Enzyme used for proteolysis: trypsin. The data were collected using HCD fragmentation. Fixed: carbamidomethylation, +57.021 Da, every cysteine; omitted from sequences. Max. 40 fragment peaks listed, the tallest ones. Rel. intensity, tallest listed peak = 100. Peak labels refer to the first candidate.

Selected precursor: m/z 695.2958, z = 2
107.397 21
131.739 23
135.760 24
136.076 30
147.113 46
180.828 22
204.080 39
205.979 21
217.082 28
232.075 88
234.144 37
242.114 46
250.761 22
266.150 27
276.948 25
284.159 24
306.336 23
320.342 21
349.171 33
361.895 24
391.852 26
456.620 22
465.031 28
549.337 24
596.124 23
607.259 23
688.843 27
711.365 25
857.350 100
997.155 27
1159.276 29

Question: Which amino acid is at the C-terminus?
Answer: K, lysine.

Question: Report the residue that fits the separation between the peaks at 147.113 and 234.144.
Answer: Difference 87.031, in line with serine (S) (residue mass 87.032).

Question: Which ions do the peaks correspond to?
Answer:
| m/z | ion |
|---|---|
| 136.076 | Y immonium |
| 147.113 | y1 |
| 204.080 | a2 |
| 217.082 | internal-SE |
| 232.075 | b2 |
| 234.144 | y2 |
| 349.171 | y3 |
| 607.259 | y5 |
| 857.350 | y7 |

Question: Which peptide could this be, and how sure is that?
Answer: ACTSLYSEEDSK, 99%

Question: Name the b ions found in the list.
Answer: b2.

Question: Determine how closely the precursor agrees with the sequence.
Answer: The calculated value is m/z 695.2956, and the resulting error is +0.3 ppm.

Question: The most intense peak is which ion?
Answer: Ion y7 is the peak at m/z 857.350: the last 7 residues (YSEEDSK), charge 1+.